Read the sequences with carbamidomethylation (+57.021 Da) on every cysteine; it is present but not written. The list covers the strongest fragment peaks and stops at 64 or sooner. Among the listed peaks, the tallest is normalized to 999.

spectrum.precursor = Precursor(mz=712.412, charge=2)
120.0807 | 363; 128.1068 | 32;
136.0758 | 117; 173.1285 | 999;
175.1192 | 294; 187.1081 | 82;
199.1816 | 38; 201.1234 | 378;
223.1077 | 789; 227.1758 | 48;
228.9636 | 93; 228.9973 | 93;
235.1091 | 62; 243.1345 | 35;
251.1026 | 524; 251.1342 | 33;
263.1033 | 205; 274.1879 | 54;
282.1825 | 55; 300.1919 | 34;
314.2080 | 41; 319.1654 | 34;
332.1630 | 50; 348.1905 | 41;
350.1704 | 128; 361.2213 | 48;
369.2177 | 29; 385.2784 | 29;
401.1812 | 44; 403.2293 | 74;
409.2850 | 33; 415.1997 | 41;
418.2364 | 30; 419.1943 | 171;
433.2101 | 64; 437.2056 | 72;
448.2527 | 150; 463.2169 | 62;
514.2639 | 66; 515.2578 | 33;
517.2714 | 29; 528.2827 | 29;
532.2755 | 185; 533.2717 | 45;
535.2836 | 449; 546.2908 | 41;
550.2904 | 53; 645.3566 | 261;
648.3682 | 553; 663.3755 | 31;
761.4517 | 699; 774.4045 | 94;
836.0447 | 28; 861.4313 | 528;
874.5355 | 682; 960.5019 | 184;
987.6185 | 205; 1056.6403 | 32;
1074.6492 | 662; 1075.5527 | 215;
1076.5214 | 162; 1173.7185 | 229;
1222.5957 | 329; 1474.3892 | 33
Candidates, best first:
* SYVSLLLLSSSVR (99%)
Modified residues: none
Elemental formula: C64H110N16O20
Monoisotopic mass: 1422.8082 Da
Bond coverage: 11 of 12
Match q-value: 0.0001
Precursor neutral mass: 1422.809 Da
What each peak is: y(1) 175.1192 | y(2) 274.1879 | y(3) 361.2213 | y(4) 448.2527 | y(5) 535.2836 | y(6) 648.3682 | y(7) 761.4517 | y(8) 874.5355 | y(9) 987.6185 | y(10) 1074.6492 | y(11) 1173.7185 | b(2) 251.1026 | b(3) 350.1704 | b(4) 437.2056 | b(5) 550.2904 | b(6) 663.3755 | y(5)-H2O 517.2714 | y(10)-H2O 1056.6403 | b(3)-H2O 332.1630 | b(4)-H2O 419.1943 | b(5)-H2O 532.2755 | b(6)-H2O 645.3566 | a(2) 223.1077 | SL-CO internal 173.1285 | VS internal 187.1081 | LL-CO internal 199.1816 | SL internal 201.1234 | LL internal 227.1758 | VSL-H2O internal 282.1825 | VSL internal 300.1919 | SLL internal 314.2080 | Imm-Y 136.0758

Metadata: The peptides result from digestion with trypsin. The spectra come from Orbitrap Exploris 480, and fragmentation was by HCD.